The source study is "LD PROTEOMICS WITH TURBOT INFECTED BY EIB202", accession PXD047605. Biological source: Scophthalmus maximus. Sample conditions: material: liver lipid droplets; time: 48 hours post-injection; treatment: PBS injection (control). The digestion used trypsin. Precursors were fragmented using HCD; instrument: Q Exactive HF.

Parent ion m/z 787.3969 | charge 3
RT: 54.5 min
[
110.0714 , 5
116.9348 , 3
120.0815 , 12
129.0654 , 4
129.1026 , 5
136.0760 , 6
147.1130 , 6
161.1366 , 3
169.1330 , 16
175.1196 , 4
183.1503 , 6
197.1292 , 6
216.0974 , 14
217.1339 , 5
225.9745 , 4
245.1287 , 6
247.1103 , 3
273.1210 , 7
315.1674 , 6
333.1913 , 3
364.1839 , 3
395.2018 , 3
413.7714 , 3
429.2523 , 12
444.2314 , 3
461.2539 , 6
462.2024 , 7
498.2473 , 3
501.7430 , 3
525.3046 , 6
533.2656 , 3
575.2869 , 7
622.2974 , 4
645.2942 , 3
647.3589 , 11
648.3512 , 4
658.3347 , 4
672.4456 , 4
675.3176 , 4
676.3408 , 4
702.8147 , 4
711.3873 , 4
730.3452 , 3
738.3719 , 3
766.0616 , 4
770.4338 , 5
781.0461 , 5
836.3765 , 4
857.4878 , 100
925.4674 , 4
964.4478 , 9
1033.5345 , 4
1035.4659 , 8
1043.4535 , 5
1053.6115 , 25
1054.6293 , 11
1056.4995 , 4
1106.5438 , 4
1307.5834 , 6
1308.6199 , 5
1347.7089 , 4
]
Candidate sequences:
- TNVM(ox)LTC(cam)QATGNPVPISVQWK, confident
PTMs: oxidation on M4 and carbamidomethylation on C7 | Elemental formula: C102H166N28O32S2 | Monoisotopic mass: 2359.1664 Da | Error: +1.0 ppm | Explained intensity: 63% | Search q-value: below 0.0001 | Precursor neutral mass: 2359.169 Da | Residues the ladder does not order: T1-N2, Q8-A9, T10-N12, P13-V14, P15-I16, S17-V18
Ion assignments:
y1-H2O	129.1026
y1	147.1130
internal PV-CO	169.1330
internal PV	197.1292
b2	216.0974
internal VM(ox)	247.1103
internal TGN	273.1210
b3	315.1674
y2	333.1913
y7++	429.2523
y3-NH3	444.2314
y3	461.2539
b4	462.2024
internal PISVQ	525.3046
b5	575.2869
y5	647.3589
b6-H2O	658.3347
b6	676.3408
internal PISVQW	711.3873
p-CH4SO+++	766.0616
b7	836.3765
y7	857.4878
b9	1035.4659
y9	1053.6115
b12	1307.5834